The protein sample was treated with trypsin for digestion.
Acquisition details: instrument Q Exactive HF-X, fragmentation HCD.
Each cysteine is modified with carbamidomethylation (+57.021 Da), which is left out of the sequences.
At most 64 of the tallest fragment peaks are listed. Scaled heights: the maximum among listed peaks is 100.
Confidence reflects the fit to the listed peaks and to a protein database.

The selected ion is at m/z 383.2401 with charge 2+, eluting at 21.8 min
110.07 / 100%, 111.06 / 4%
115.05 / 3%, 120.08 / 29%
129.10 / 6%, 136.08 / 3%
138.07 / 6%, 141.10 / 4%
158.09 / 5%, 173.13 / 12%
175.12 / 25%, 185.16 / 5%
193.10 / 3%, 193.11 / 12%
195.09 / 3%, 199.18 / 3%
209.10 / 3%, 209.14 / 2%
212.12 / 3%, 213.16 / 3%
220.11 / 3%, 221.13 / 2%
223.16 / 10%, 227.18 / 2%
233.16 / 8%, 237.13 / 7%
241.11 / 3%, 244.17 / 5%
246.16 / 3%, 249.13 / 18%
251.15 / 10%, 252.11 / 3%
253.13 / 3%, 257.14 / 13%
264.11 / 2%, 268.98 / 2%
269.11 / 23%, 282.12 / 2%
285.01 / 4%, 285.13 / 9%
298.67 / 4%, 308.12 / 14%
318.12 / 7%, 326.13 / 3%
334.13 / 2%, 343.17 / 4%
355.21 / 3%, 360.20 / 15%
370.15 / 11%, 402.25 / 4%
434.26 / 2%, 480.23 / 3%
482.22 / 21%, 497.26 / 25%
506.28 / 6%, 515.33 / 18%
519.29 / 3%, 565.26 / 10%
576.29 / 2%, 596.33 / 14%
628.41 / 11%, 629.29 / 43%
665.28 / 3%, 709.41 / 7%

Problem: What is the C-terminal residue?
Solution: It is arginine (R).

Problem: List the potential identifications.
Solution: {"HLIAVGR": "confident"}

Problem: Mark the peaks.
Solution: 175.12 [y1 +R], 402.25 [y4 +AVG], 515.33 [y5 +I], 628.41 [y6 +L], 251.15 [b2 +HL], 158.09 [y1-17], 223.16 [a2], 110.07 [H immonium]

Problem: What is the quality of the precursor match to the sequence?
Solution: The calculated m/z comes out at 383.2401, for an error of -0.1 ppm.